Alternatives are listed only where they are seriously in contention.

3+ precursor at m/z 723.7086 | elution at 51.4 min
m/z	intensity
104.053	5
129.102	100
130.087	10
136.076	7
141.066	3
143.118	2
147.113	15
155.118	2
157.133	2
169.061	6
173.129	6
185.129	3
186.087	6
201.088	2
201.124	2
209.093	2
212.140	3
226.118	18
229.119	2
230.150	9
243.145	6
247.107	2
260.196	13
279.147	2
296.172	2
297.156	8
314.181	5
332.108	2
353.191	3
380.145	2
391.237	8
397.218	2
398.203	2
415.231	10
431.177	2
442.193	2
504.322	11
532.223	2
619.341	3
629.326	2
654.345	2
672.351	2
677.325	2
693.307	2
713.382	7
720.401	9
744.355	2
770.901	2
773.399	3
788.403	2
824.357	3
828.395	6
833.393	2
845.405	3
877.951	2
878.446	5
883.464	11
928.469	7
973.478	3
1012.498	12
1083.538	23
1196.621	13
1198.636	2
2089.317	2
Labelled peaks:
147.113  y1
260.196  y2
391.237  y3
504.322  y4
619.341  y5
720.401  y6
883.464  y7
1012.498  y8
1083.538  y9
1196.621  y10
713.382  y12++
770.901  y13++
877.951  y15++
928.469  y16++
186.087  b2
314.181  b3
415.231  b4
629.326  b6
744.355  b7
845.405  b8
973.478  b9
833.393  b15++
129.102  y1-H2O
130.087  y1-NH3
654.345  y11-NH3++
169.061  b2-NH3
296.172  b3-H2O
297.156  b3-NH3
397.218  b4-H2O
398.203  b4-NH3
157.133  internal LA-CO
173.129  internal TV-CO
185.129  internal LA
201.088  internal AE
201.124  internal TV
212.140  internal KT-H2O
229.119  internal DL
230.150  internal KT
243.145  internal NK
332.108  internal DDT
380.145  internal YTD
431.177  internal TVDD
104.053  M immonium
136.076  Y immonium
Call: ANKTVDDTKLAEYTDLMLK
Probability correct: 99%
PTMs: none
Formula: C94H157N23O33S
Precursor mass error: +0.2 ppm
Share of listed intensity explained: 84%
Bond coverage: 16 of 18
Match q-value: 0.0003
Protein match: Calbindin (CALB1, P05937)
Position in protein: 134-152
Protein's organism: Homo sapiens
Observed mass: 2168.104 Da
Order taken from the database: A1-N2, V5-D6

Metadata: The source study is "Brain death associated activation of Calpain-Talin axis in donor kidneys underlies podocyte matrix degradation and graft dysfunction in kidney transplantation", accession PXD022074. The sample derives from Homo sapiens. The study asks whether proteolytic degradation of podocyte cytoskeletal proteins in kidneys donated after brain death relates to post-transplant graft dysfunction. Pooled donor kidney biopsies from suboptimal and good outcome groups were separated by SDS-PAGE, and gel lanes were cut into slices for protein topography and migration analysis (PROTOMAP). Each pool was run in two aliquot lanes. Experimental condition: run type: fraction series; material: kidney cortex biopsy, pooled; fraction: gel slice 18. The peptides result from digestion with trypsin. Spectrometer: Q Exactive HF.